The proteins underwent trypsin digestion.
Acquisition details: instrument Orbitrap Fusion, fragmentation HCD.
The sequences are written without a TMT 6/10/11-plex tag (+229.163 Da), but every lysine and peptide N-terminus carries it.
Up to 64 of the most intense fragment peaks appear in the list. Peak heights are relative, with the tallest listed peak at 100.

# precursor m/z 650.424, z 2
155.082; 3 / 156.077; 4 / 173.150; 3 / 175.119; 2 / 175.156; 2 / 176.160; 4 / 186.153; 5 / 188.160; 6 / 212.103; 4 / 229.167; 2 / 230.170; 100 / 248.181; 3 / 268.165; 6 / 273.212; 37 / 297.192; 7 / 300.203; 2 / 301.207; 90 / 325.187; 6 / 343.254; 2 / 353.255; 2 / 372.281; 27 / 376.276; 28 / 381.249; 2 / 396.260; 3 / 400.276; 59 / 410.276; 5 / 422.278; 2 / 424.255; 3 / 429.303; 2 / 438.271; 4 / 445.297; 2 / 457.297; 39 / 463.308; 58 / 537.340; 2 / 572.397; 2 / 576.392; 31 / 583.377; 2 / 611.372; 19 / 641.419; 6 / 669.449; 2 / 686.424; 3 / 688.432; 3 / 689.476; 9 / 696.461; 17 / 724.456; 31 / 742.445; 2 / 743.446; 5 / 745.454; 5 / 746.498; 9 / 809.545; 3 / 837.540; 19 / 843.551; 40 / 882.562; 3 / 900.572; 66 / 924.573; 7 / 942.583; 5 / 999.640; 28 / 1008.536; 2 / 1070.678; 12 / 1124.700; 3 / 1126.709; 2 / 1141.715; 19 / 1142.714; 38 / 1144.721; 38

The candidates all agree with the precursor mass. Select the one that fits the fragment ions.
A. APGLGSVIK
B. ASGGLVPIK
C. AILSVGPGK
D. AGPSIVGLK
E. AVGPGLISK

Candidate E: AVGPGLISK.

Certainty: 0.99
Fragment annotation: 376.28 = y1; 463.31 = y2; 576.39 = y3; 689.48 = y4; 746.50 = y5; 843.55 = y6; 422.28 = y6++; 900.57 = y7; 999.64 = y8; 301.21 = b1; 400.28 = b2; 457.30 = b3; 611.37 = b5; 724.46 = b6; 837.54 = b7; 924.57 = b8; 445.30 = y2-H2O; 882.56 = y7-H2O; 273.21 = a1; 372.28 = a2; 429.30 = a3; 583.38 = a5; 696.46 = a6; 809.55 = a7; 641.42 = p-H2O++; 155.08 = int GP; 212.10 = int GPG; 268.17 = int PGL; 325.19 = int GPGL; 381.25 = int PGLI; 230.17 = whole tag